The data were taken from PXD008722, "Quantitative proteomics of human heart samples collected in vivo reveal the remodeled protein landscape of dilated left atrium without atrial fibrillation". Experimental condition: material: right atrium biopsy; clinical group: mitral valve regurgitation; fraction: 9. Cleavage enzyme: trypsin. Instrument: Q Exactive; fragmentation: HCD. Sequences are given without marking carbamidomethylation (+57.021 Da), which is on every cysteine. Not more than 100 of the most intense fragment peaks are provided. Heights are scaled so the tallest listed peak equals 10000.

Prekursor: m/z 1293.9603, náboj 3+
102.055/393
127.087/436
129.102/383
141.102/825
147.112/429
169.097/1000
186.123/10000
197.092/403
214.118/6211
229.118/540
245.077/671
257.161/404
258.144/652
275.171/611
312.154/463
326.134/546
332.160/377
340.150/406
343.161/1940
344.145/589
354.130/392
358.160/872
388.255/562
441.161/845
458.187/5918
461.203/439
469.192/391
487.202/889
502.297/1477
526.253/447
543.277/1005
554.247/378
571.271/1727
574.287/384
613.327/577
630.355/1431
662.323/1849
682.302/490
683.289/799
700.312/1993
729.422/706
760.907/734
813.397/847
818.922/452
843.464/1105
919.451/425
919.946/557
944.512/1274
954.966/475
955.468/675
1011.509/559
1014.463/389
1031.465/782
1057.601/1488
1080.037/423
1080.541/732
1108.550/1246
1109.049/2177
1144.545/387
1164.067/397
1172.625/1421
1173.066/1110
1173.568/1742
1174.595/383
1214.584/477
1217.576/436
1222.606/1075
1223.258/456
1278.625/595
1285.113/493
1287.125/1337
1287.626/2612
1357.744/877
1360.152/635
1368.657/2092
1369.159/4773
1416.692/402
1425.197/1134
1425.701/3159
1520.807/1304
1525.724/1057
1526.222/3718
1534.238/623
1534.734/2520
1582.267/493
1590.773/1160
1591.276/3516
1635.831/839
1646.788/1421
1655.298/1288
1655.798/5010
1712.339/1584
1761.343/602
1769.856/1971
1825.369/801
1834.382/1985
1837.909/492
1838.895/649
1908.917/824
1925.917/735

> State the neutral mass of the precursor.
3878.859 Da = 3 × (m/z − 1.00728).

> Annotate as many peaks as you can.
186.12	a2
214.12	b2
458.19	b4
1369.16	y24^2+ M+1
1526.22	y26-17^2+ M+1
1591.28	y27^2+ M+1
1425.70	y25^2+ M+1
1287.63	y23^2+ M+1
1109.05	y20^2+ M+1
1368.66	y24^2+
700.31	b6
343.16	b3
1173.57	y21^2+ M+1
571.27	b5
1057.60	y9
502.30	y4
630.36	y5
1172.63	y10
1287.13	y23^2+
1520.81	y13
1655.30	y28^2+
944.51	y8
1108.55	y20^2+
1590.77	y27^2+
1425.20	y25^2+
1173.07	y21^2+
843.46	y7
1222.61	y22^2+
1525.72	y26-17^2+
543.28	a5
487.20	internal-EDIE
1357.74	y12
358.16	internal-EDI
813.40	b7
441.16	b4-17
1635.83	y14
1908.92	y17
1825.37	y31-17^2+
683.29	b6-17
1031.47	b8
760.91	y13^2+
1080.54	y19^2+ M+1
729.42	y6
955.47	y17^2+ M+1
245.08	internal-ED
258.14	y2-17
1360.15	y24-17^2+
1534.24	y26^2+
275.17	y2
344.15	internal-VED
613.33	y5-17
388.26	y3
1011.51	y18^2+
919.95	y16^2+ M+1
326.13	b3-17
229.12	internal-VE
1582.27	y27-17^2+
682.30	b6-18
954.97	y17^2+
461.20	internal-ELW(diox)
147.11	y1
919.45	y16^2+
1080.04	y19^2+
340.15	internal-EDI-18
257.16	y2-18
197.09	b2-17
1416.69	y25-17^2+
1164.07	y21-18^2+
102.06	immonium E
1144.55	b9
574.29	internal-IELW(diox)
129.10	y1-18
554.25	b5-17
332.16	internal-LW(diox)

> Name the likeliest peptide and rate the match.
  NVEDIELW(diox)LYEVEGHLASDDYGKDLTNVQNLQK	0.90

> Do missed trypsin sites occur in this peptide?
Count: 1. Location: after K23.